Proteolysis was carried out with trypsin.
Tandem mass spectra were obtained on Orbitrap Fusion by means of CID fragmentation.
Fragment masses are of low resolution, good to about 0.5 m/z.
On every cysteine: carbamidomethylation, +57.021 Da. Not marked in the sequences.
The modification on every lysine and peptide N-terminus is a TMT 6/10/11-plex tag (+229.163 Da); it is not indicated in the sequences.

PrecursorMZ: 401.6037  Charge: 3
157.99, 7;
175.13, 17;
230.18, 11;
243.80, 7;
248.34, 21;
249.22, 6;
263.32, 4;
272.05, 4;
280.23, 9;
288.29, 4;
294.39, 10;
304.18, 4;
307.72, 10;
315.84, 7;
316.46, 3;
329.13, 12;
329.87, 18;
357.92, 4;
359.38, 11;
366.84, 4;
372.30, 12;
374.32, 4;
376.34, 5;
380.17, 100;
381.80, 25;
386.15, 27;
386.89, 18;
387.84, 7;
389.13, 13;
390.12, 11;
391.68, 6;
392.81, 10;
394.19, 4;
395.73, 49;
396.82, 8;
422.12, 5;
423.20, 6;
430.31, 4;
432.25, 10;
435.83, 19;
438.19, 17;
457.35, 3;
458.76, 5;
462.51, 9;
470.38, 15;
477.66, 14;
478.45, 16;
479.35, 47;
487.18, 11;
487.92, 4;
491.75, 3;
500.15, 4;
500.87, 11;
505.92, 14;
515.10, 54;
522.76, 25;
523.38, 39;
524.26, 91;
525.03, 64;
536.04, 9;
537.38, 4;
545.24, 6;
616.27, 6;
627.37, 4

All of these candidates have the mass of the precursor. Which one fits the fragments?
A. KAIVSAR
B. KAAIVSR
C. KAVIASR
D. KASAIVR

A. b and y ions that find a matching peak: 10 for A, 7 for B, 7 for C and 8 for D.

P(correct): 0.95
Annotated peaks: b(6)++ (515.10); parent-H2O+++ (395.73); b(5)++ (479.35); b(4)++ (435.83); b(2)++ (329.87); y(1) (175.13); b(1)++ (294.39); y(4) (432.25); y(5) (545.24); y(6) (616.27)